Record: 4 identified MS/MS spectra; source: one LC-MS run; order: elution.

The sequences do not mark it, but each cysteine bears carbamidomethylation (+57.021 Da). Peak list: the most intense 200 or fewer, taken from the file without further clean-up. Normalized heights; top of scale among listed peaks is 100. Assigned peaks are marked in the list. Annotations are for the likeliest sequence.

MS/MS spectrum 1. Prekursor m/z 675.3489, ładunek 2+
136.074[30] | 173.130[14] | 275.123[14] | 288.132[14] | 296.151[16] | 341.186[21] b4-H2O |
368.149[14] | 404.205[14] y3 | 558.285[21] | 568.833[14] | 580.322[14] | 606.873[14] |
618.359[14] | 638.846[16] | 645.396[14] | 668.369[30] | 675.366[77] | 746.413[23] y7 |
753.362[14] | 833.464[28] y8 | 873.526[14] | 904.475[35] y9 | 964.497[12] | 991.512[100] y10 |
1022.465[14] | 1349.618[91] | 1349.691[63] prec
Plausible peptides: {"GTSLSASAASLQEK": "90%"}
Measured neutral mass: 1348.683 Da

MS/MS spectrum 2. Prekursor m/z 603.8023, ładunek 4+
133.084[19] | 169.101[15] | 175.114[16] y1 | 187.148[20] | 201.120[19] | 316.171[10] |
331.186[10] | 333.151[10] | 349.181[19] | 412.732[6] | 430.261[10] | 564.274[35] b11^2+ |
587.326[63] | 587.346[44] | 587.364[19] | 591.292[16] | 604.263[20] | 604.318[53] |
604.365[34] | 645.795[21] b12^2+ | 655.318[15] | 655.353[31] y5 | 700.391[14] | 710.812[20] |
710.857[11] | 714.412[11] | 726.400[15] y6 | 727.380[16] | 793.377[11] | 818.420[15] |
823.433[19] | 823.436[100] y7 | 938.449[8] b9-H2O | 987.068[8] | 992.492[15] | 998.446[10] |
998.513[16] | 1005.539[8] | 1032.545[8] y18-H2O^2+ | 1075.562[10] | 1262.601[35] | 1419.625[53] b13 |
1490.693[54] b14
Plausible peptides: {"SGVSHHHTINGYEAVPAFFVSR": "90%"}
Measured neutral mass: 2411.180 Da

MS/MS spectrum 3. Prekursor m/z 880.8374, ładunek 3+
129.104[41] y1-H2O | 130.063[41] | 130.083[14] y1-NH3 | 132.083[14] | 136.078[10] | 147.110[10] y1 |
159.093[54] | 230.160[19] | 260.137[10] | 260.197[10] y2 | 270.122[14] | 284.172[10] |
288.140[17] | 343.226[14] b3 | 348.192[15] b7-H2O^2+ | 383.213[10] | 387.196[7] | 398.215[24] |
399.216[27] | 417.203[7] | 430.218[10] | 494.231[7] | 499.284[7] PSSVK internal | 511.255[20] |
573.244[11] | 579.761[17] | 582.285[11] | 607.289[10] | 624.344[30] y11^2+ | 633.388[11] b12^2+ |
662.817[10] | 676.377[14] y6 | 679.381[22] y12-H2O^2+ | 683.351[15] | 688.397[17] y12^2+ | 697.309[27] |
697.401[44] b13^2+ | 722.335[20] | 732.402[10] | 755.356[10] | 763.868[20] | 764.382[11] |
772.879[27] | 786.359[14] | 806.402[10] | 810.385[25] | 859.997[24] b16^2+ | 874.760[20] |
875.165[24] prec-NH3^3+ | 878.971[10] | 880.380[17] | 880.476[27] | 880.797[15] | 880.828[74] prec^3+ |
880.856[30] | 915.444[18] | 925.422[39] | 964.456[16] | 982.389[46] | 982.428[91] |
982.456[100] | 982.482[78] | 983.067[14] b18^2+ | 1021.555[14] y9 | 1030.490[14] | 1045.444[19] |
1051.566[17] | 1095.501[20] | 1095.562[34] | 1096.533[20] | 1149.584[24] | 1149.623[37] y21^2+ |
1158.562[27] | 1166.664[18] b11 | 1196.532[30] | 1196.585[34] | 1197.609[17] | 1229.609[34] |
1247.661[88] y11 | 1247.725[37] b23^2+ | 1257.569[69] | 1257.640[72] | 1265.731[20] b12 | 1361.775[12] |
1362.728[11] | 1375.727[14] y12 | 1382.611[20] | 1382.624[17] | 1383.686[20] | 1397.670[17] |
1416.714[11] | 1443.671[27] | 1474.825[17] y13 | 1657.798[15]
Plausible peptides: {"LTKPSSVKDPIVQPEVFVTLSDLK": "90%"}
Measured neutral mass: 2639.490 Da

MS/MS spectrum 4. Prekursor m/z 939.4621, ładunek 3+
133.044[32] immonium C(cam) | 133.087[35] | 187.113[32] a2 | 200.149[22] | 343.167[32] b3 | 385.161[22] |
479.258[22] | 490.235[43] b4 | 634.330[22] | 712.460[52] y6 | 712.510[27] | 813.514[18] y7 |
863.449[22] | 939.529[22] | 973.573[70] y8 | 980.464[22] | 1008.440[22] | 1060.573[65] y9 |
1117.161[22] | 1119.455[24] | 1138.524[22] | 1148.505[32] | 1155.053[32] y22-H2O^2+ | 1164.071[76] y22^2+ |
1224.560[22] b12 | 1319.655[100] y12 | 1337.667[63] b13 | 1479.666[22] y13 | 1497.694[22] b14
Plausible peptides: {"DVQFPGGHAIDSICGTTSCTPELLLK": "90%"}
Measured neutral mass: 2815.364 Da

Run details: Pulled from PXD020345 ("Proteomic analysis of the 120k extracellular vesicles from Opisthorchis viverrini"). The biological material was derived from Opisthorchis viverrini. Vesicles from adult fluke culture medium purified by ultracentrifugation and an iodixanol gradient; trypsin shaving, sonication cargo release, Triton/SDS membrane solubilisation; in-gel digestion (5 slices); Eksigent nanoLC C18, TripleTOF 6600, positive mode, information-dependent acquisition. Sample conditions: material: 120k extracellular vesicles from adult worm excretory/secretory products; medium: RPMI 1640 with 1% glucose; extract: intravesicular cargo proteins (sonication release); fraction: gel slice 3. The peptides come from proteins digested with trypsin. MS/MS acquired on TripleTOF 6600.